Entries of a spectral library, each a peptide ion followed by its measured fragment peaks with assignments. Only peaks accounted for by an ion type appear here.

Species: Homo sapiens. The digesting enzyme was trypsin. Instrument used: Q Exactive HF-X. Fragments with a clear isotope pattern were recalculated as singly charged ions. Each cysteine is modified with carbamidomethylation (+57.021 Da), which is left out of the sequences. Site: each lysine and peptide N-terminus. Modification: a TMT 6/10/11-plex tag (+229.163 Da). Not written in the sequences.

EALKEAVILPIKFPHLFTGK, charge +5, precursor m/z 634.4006
* mz = 110.071 | rel_int = 72 | annotation = imm. H
* mz = 120.081 | rel_int = 121 | annotation = imm. F
* mz = 207.124 | rel_int = 86 | annotation = internal-PH-CO
* mz = 230.170 | rel_int = 164 | annotation = intact tag
* mz = 235.119 | rel_int = 80 | annotation = internal-PH
* mz = 359.212 | rel_int = 15 | annotation = b1+
* mz = 376.275 | rel_int = 70 | annotation = y1+
* mz = 382.187 | rel_int = 18 | annotation = internal-FPH
* mz = 430.249 | rel_int = 16 | annotation = b2+
* mz = 433.297 | rel_int = 188 | annotation = y2+
* mz = 505.333 | rel_int = 23 | annotation = internal-KF
* mz = 534.344 | rel_int = 380 | annotation = y3+
* mz = 543.332 | rel_int = 20 | annotation = b3+
* mz = 568.402 | rel_int = 225 | annotation = internal-PIK
* mz = 663.403 | rel_int = 32 | annotation = y4-H2O+
* mz = 681.413 | rel_int = 429 | annotation = y4+
* mz = 681.486 | rel_int = 30 | annotation = internal-LPIK
* mz = 715.470 | rel_int = 191 | annotation = internal-PIKF
* mz = 794.497 | rel_int = 141 | annotation = y5+
* mz = 900.591 | rel_int = 61 | annotation = b4+
* mz = 931.556 | rel_int = 50 | annotation = y6+
* mz = 949.581 | rel_int = 88 | annotation = internal-PIKFPH
* mz = 1028.609 | rel_int = 54 | annotation = y7+
* mz = 1029.634 | rel_int = 190 | annotation = b5+
* mz = 1100.671 | rel_int = 534 | annotation = b6+
* mz = 1171.744 | rel_int = 75 | annotation = a7+
* mz = 1199.740 | rel_int = 999 | annotation = b7+
* mz = 1284.828 | rel_int = 38 | annotation = a8+
* mz = 1312.824 | rel_int = 834 | annotation = b8+
* mz = 1397.915 | rel_int = 21 | annotation = a9+
* mz = 1425.910 | rel_int = 690 | annotation = b9+
* mz = 1532.936 | rel_int = 59 | annotation = y9+
* mz = 1646.021 | rel_int = 31 | annotation = y10+
* mz = 1725.064 | rel_int = 17 | annotation = y11-H2O+
* mz = 1743.072 | rel_int = 297 | annotation = y11+
* mz = 1856.154 | rel_int = 44 | annotation = y12+
* mz = 1965.311 | rel_int = 26 | annotation = a12+
* mz = 1993.302 | rel_int = 419 | annotation = b12+
* mz = 2346.488 | rel_int = 191 | annotation = a15+
* mz = 2374.481 | rel_int = 281 | annotation = b15+
* mz = 2459.571 | rel_int = 41 | annotation = a16+
* mz = 2487.564 | rel_int = 25 | annotation = b16+
Estimated confidence: 0.99

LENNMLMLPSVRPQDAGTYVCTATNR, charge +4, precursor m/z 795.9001
* mz = 104.053 | rel_int = 298 | annotation = imm. M
* mz = 136.076 | rel_int = 175 | annotation = imm. Y
* mz = 175.119 | rel_int = 110 | annotation = y1+
* mz = 185.092 | rel_int = 58 | annotation = internal-PS
* mz = 230.170 | rel_int = 288 | annotation = intact tag
* mz = 272.135 | rel_int = 39 | annotation = y2-NH3+
* mz = 315.259 | rel_int = 61 | annotation = a1+
* mz = 343.254 | rel_int = 190 | annotation = b1+
* mz = 440.262 | rel_int = 73 | annotation = internal-PSVR
* mz = 461.247 | rel_int = 56 | annotation = y4+
* mz = 472.296 | rel_int = 50 | annotation = b2+
* mz = 562.295 | rel_int = 82 | annotation = y5+
* mz = 586.340 | rel_int = 107 | annotation = b3+
* mz = 672.388 | rel_int = 73 | annotation = a4+
* mz = 700.383 | rel_int = 797 | annotation = b4+
* mz = 722.325 | rel_int = 177 | annotation = y6+
* mz = 803.429 | rel_int = 105 | annotation = a5+
* mz = 821.393 | rel_int = 70 | annotation = y7+
* mz = 831.423 | rel_int = 585 | annotation = b5+
* mz = 916.512 | rel_int = 38 | annotation = a6+
* mz = 944.508 | rel_int = 370 | annotation = b6+
* mz = 1075.547 | rel_int = 189 | annotation = b7+
* mz = 1213.563 | rel_int = 145 | annotation = y11+
* mz = 1553.702 | rel_int = 120 | annotation = y14+
* mz = 1895.906 | rel_int = 37 | annotation = y17+
* mz = 1974.936 | rel_int = 159 | annotation = y18-H2O+
* mz = 1992.956 | rel_int = 999 | annotation = y18+
* mz = 2106.040 | rel_int = 145 | annotation = y19+
* mz = 2237.081 | rel_int = 241 | annotation = y20+
* mz = 2350.166 | rel_int = 61 | annotation = y21+
Estimated confidence: 0.99